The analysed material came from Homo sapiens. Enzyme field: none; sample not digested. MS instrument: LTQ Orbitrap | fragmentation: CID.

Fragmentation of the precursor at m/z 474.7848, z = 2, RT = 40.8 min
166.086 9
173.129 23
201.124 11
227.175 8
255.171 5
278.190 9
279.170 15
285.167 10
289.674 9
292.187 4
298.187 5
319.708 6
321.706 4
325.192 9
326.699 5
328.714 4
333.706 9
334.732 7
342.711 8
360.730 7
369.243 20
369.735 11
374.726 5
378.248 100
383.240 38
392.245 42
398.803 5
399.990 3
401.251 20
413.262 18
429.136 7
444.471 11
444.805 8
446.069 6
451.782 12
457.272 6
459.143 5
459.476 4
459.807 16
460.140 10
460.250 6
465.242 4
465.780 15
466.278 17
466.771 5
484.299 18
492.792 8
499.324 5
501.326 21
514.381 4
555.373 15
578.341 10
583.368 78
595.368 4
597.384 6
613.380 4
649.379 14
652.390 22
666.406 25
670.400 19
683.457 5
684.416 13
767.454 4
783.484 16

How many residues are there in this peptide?
8 residues long.

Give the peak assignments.
- 166.086: y1
- 279.170: y2
- 285.167: b2
- 413.262: b3
- 484.299: b4
- 583.368: b5
- 292.187: b5(2+)
- 670.400: b6
- 783.484: b7
- 392.245: b7(2+)
- 652.390: b6-H2O
- 326.699: b6-H2O(2+)
- 383.240: b7-H2O(2+)
- 555.373: a5
- 465.780: parent-H2O(2+)
- 466.278: parent-H2O(2+) iso1

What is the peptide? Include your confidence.
RQKAVSLF
Estimated confidence: very high

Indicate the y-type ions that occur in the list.
y1 and y2.

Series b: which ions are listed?
b2, b3, b4, b5, b6 and b7.